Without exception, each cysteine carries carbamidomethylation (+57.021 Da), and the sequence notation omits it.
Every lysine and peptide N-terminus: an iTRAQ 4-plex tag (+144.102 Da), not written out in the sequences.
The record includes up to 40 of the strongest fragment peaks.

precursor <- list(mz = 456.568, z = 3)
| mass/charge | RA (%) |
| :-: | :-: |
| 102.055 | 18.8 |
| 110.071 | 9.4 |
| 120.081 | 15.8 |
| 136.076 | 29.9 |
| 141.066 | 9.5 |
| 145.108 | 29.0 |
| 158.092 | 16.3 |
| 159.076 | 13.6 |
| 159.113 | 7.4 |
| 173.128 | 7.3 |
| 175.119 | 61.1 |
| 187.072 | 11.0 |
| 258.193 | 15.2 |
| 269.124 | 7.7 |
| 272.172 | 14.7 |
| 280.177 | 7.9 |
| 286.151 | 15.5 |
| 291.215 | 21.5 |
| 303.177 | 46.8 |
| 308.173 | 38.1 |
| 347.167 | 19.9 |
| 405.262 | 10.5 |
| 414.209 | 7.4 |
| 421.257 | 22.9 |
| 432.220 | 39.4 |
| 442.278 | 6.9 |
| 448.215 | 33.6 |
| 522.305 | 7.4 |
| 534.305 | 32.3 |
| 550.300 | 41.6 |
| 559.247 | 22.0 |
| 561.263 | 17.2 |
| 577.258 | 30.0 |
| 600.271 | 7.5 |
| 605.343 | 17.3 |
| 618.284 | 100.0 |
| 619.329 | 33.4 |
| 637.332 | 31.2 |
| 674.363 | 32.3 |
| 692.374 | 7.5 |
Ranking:
1. LFEASVETGDR - very high
Chemical formula: C56[13C]3H94N15[15N]O21 | Theoretical neutral mass: 1366.6850 Da | Protein: Cytosol aminopeptidase (Lap3, Q9CPY7) | Residues: 418-428 | Species: Mus musculus
Assignments: 175.119 (y1); 448.215 (y4); 534.305 (b3); 674.363 (b5-H2O); 577.258 (y5); 145.108 (intact tag); 559.247 (y5-H2O); 347.167 (y3); 102.055 (E immonium); 605.343 (b4); 158.092 (y1-NH3); 120.081 (F immonium); 258.193 (b1); 405.262 (b2); 692.374 (b5)
Probable second peptide in the scan: YLESLGEEQR (3+), giving 303.177 (y2); 421.257 (b2); 432.220 (y3); 550.300 (b3); 561.263 (y4); 618.284 (y5); 637.332 (b4)

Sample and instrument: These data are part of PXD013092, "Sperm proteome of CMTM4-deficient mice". Sample source (organism): Mus musculus. Recorded for this sample: material: sperm; itraq mix: Cmtm4 knockout and wild type. The enzyme used for digestion was trypsin. The mass spectrometer was Q Exactive.